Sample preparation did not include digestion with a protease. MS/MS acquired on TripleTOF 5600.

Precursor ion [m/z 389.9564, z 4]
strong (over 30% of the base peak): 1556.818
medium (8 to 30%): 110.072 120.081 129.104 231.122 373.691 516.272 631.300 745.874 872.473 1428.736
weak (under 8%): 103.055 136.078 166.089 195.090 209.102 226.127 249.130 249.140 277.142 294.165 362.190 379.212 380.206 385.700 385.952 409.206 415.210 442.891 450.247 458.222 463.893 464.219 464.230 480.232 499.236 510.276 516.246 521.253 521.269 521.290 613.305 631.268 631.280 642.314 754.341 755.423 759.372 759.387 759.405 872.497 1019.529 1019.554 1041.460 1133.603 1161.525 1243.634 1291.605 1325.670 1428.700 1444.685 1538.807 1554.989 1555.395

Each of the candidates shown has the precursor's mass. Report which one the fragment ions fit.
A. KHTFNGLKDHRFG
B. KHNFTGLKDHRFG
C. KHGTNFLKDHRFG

KHGTNFLKDHRFG (C). b and y ions matched to peaks: 9 for A, 9 for B and 12 for C.

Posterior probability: 90%
Fragment annotation:
1556.818	prec+
120.081	immonium F
516.272	y4+
110.072	immonium H
631.300	y5+
872.473	y7+
385.700	prec-NH3++++
379.212	y3+
1019.554	y8+
1428.700	y12+
521.253	b5-NH3+
759.387	y6+
249.130	b2-NH3+
380.206	y6++
362.190	y3-NH3+
1133.603	y9+
385.952	prec-NH3++++ isotope
521.269	b9++
510.276	y8++
613.305	y5-H2O+
499.236	y4-NH3+
1291.605	y11+